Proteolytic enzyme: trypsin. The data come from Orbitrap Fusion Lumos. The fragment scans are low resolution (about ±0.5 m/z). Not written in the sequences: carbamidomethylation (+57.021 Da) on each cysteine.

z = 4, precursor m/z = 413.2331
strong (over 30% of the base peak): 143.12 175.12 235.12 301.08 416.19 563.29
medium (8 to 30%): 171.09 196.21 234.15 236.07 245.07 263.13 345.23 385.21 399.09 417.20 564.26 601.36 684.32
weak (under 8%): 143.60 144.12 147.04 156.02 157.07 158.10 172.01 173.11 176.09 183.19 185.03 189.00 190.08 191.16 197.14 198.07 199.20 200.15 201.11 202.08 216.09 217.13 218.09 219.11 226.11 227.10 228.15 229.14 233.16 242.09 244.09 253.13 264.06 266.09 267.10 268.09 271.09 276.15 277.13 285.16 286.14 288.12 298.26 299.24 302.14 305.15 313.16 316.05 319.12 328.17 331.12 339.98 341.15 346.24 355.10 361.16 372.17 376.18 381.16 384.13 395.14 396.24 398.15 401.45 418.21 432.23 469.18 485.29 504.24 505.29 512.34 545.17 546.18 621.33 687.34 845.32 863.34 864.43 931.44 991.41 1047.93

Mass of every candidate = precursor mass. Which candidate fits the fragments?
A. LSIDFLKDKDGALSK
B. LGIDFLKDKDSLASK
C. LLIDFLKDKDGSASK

Candidate B. Matched b and y ion counts: 5 for A, 15 for B and 11 for C.

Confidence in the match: 99%
Peak annotations: {"143.12": "a2", "147.04": "y1", "171.09": "b2", "216.09": "y2-H2O", "234.15": "y2", "305.15": "y3", "381.16": "b4-H2O", "385.21": "b7-H2O++", "399.09": "b4", "432.23": "y8++", "505.29": "y5", "546.18": "b5", "684.32": "y12++", "863.34": "y8", "864.43": "y8 iso1"}